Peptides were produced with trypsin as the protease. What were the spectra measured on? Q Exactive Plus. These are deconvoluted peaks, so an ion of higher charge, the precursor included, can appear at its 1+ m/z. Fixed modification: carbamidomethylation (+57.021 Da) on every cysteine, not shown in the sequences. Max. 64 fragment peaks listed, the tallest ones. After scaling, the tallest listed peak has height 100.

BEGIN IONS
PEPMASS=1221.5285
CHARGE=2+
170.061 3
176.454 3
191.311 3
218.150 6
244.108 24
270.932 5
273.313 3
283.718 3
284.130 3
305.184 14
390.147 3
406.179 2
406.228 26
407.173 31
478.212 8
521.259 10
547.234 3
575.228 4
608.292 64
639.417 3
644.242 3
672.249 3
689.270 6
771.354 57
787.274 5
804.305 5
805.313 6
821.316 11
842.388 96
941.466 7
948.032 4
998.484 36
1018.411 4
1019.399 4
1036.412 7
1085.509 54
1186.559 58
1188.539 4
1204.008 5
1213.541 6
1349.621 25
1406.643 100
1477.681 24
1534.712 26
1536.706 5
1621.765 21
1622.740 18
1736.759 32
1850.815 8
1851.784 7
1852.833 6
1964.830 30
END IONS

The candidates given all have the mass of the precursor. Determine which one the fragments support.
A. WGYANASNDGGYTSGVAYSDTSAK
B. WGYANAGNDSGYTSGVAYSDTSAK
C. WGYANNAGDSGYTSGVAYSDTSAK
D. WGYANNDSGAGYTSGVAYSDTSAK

Answer: D

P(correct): 0.99
Labelled peaks:
| m/z | ion |
|---|---|
| 218.15 | y2 |
| 244.11 | b2 |
| 305.18 | y3 |
| 406.23 | y4 |
| 407.17 | b3 |
| 478.21 | b4 |
| 521.26 | y5 |
| 575.23 | b5-17 |
| 608.29 | y6 |
| 689.27 | b6-17 |
| 771.35 | y7 |
| 804.31 | b7-17 |
| 821.32 | b7 |
| 842.39 | y8 |
| 941.47 | y9 |
| 998.48 | y10 |
| 1018.41 | b10-18 |
| 1019.40 | b10-17 |
| 1036.41 | b10 |
| 1085.51 | y11 |
| 1186.56 | y12 |
| 1349.62 | y13 |
| 1406.64 | y14 |
| 1477.68 | y15 |
| 1534.71 | y16 |
| 1621.77 | y17 |
| 1736.76 | y18 |
| 1850.82 | y19 |
| 1964.83 | y20 |